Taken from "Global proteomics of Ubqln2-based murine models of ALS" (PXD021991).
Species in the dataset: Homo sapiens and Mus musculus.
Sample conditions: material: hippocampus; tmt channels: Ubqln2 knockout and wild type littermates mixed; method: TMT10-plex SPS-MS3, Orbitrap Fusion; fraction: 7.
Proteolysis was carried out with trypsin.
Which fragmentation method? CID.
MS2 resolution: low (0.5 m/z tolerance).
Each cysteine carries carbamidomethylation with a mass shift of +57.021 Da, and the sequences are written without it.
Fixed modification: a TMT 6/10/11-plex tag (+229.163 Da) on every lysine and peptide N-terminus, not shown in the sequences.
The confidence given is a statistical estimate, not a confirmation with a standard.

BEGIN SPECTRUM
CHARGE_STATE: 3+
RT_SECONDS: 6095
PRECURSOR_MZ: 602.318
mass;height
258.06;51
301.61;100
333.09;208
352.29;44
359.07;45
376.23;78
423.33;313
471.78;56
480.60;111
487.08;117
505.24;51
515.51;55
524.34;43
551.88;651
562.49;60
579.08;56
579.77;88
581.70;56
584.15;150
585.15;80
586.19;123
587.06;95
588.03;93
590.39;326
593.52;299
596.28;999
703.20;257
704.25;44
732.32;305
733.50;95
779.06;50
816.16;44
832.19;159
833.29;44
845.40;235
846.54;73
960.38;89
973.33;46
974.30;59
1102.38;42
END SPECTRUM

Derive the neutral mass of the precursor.
1803.932 Da, where the mass equals 3 times (m/z − 1.00728).

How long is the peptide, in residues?
Residues: 15.

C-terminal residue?
Residue: arginine (R).

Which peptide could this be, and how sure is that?
1. QGFGLLQETPGDGTR | 0.99

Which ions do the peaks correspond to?
258.06: y2-H2O; 301.61: y6++; 333.09: y3; 352.29: y7++; 423.33: b6++; 471.78: y9-H2O++; 480.60: y9++; 487.08: b7++ or y5-H2O; 505.24: y5; 551.88: b8++; 584.15: y6-H2O; 593.52: b9-H2O++ or y11++; 596.28: p-H2O+++; 703.20: y7; 704.25: y7 isotope; 732.32: b5; 733.50: b5 isotope; 832.19: y8; 833.29: y8 isotope; 845.40: b6; 846.54: b6 isotope; 960.38: y9; 973.33: b7; 1102.38: b8